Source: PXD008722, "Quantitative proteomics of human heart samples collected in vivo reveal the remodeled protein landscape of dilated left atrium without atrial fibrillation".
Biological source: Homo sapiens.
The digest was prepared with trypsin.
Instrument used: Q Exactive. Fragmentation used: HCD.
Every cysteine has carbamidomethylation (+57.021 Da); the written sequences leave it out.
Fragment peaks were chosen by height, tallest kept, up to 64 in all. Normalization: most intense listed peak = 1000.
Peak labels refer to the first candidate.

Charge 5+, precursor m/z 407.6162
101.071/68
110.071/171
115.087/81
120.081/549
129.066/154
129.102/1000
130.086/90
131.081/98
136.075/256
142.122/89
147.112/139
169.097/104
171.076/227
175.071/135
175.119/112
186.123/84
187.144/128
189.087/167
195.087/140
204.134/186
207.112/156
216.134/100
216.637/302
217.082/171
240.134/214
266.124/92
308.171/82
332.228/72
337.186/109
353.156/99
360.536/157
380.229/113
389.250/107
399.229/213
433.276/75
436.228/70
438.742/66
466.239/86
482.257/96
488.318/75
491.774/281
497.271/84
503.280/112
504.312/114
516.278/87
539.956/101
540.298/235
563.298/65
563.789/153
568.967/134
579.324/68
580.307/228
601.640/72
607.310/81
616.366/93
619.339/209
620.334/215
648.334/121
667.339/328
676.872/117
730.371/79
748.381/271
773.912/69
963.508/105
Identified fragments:
147.112 → y1
204.134 → y2
332.228 → y3
433.276 → y4
504.312 → y5
619.339 → y6
748.381 → y7
438.742 → y8 2+
963.508 → y9
482.257 → y9 2+
563.789 → y10 2+
620.334 → y11 2+
676.872 → y12 2+
497.271 → y13 3+
773.912 → y14 2+
516.278 → y14 3+
539.956 → y15 3+
568.967 → y16 3+
607.310 → y17 3+
129.102 → y1-H2O
130.086 → y1-NH3
186.123 → y2-H2O
730.371 → y7-H2O
187.144 → a2
266.124 → internal-AGH
308.171 → internal-GHI
353.156 → internal-SAGH
110.071 → H immonium
136.075 → Y immonium
Assignment: ITDSAGHILYSKEDATKGK
ID confidence: 99%
Share of listed intensity explained: 45%; Bond coverage: 17 of 18; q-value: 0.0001; From protein: Transmembrane emp24 domain-containing protein 10 (TMED10, P49755); Position in protein: 76-94; Taxon: Homo sapiens; Neutral mass: 2033.045 Da; Stretches of unproven order: I1-T2